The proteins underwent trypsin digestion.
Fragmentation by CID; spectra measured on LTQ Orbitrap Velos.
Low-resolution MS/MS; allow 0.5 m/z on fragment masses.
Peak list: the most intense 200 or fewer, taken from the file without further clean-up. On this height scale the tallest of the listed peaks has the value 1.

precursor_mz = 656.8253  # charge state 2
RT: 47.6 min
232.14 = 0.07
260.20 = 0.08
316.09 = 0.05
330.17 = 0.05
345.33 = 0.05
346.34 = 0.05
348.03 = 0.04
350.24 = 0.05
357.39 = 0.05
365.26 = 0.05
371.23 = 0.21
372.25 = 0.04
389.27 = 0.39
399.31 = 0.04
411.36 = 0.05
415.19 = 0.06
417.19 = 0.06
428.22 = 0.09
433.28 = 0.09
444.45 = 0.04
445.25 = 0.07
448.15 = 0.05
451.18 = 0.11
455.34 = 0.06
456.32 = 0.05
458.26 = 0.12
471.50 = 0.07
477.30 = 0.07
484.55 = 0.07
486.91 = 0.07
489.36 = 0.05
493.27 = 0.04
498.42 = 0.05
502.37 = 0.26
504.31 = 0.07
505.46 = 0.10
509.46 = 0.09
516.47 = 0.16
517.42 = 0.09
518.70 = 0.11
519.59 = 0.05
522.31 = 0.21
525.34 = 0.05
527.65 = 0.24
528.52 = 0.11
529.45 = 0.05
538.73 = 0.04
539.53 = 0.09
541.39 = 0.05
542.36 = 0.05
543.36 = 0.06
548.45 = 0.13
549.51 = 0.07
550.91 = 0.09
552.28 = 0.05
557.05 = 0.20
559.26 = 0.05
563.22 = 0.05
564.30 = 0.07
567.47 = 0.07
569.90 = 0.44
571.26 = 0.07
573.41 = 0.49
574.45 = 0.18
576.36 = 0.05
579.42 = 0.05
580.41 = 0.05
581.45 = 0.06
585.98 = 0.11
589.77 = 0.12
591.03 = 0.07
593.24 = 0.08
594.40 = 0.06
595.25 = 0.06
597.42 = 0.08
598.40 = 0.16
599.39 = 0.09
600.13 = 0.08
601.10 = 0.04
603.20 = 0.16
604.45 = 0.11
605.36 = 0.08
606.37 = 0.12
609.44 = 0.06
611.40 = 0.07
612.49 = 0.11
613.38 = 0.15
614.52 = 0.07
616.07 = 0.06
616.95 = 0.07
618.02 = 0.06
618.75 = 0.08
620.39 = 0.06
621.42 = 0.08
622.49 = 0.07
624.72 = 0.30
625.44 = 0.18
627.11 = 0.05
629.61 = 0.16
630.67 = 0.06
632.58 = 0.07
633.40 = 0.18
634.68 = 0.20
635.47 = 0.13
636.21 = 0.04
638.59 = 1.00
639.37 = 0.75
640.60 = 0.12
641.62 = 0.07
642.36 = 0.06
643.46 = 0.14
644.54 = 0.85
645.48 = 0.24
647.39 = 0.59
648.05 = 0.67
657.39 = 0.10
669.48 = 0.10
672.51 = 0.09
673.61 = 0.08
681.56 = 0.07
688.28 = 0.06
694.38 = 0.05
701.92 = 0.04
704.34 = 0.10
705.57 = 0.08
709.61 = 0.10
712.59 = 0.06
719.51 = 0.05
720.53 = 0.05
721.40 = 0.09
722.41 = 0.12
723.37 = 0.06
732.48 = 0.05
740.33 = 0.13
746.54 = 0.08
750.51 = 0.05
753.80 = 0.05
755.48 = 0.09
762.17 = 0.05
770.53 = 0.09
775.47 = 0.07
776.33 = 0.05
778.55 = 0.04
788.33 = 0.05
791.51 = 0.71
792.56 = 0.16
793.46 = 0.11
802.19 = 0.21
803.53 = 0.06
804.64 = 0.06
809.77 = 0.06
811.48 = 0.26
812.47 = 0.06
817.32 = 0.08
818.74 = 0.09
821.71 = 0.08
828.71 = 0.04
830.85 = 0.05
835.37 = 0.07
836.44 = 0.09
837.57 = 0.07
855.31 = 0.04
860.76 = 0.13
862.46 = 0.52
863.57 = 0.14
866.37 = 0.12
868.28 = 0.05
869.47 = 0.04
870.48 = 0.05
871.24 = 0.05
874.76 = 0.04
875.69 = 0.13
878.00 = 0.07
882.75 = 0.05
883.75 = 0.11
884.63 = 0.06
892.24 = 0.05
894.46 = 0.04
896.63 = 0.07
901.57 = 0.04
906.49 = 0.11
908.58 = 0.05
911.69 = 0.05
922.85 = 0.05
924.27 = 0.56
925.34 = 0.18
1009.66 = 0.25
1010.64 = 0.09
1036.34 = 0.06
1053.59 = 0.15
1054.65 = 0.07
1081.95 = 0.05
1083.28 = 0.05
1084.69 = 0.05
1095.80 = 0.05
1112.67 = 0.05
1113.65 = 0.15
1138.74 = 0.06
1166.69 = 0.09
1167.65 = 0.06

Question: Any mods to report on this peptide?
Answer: Yes, the peptide carries oxidation on M4.

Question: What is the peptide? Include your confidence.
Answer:
* SSEM(ox)AFAAIELK - almost certain, 99%

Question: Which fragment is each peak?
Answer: 260.20 -> y(2); 371.23 -> y(3)-H2O; 389.27 -> y(3); 433.28 -> b(4)-H2O; 451.18 -> b(4); 502.37 -> y(4); 504.31 -> b(5)-H2O; 505.46 -> y(9)++; 522.31 -> b(5); 569.90 -> y(10)++; 573.41 -> y(5); 574.45 -> y(5) M+1; 613.38 -> y(11)++; 644.54 -> y(6); 645.48 -> y(6) M+1; 648.05 -> precursor-H2O++; 669.48 -> b(6); 722.41 -> b(7)-H2O; 723.37 -> b(7)-H2O M+1; 740.33 -> b(7); 791.51 -> y(7); 792.56 -> y(7) M+1; 811.48 -> b(8); 812.47 -> b(8) M+1; 862.46 -> y(8); 863.57 -> y(8) M+1; 906.49 -> b(9)-H2O; 924.27 -> b(9); 925.34 -> b(9) M+1; 1009.66 -> y(9); 1010.64 -> y(9) M+1; 1053.59 -> b(10); 1054.65 -> b(10) M+1; 1166.69 -> b(11); 1167.65 -> b(11) M+1

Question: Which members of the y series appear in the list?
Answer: y2, y3, y4, y5, y6, y7, y8, y9, y10 and y11.

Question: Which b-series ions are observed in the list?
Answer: b4, b5, b6, b7, b8, b9, b10 and b11.

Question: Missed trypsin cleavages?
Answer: None present.